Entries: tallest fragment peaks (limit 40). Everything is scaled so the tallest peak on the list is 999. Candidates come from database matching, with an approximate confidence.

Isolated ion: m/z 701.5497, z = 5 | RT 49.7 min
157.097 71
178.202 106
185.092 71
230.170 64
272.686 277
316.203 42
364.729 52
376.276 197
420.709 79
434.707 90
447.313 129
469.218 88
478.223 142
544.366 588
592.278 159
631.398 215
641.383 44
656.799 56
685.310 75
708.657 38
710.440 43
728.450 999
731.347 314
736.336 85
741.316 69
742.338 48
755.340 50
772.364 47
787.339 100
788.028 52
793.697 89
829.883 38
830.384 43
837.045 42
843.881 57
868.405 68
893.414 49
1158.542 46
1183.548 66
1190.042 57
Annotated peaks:
376.276: y1 +K(+229.16)
447.313: y2 +A
544.366: y3 +P
272.686: y3(2+)
631.398: y4 +S
316.203: y4(2+)
728.450: y5 +P
364.729: y5(2+)
731.347: b6
868.405: b7 +H
434.707: b7(2+)
478.223: b8(2+) +S
1183.548: b10 +LD
592.278: b10(2+)
656.799: b11(2+) +E
685.310: b12(2+) +G
787.339: b14(2+) +M(+15.99)G
843.881: b15(2+) +L
893.414: b16(2+) +V
708.657: b19(3+) +HSN
742.338: b20(3+) +T
710.440: y5-H2O
469.218: b8-H2O(2+)
1190.042: b22-H2O(2+)
157.097: PS-CO internal
185.092: PS internal
230.170: whole tag
Plausible peptides: {"RPFTNDHSLDEGM(+15.99)GLVHSNTATEHIPSPAK(+229.16)": "almost certain"}
Mods: oxidation on M13 and a TMT 6/10/11-plex tag on K30; Theoretical neutral mass: 3502.7102 Da; Mass error: +0.5 ppm; Intensity explained: 84%; Backbone bonds with an ion: 16 of 29; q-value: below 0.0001; Protein match: Hydroxymethylglutaryl-CoA synthase, cytoplasmic (Hmgcs1, Q8JZK9); Residues: 469-498; Taxon: Mus musculus; Observed mass: 3502.712 Da; Residues the ladder does not order: R1-D6, L9-D10, M13-G14, H17-N19, A21-I25

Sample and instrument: Species: Mus musculus. Recorded for this sample: run type: fraction series; material: liver; genotype: Hlcs floxed; time: 24 h fasted; tmt mix: eGFP-injected control and iCre-injected Hlcs liver knockout; fraction: 20. Digestion protease: trypsin. Peptides were fragmented with HCD and the spectra were recorded on Orbitrap Fusion Lumos.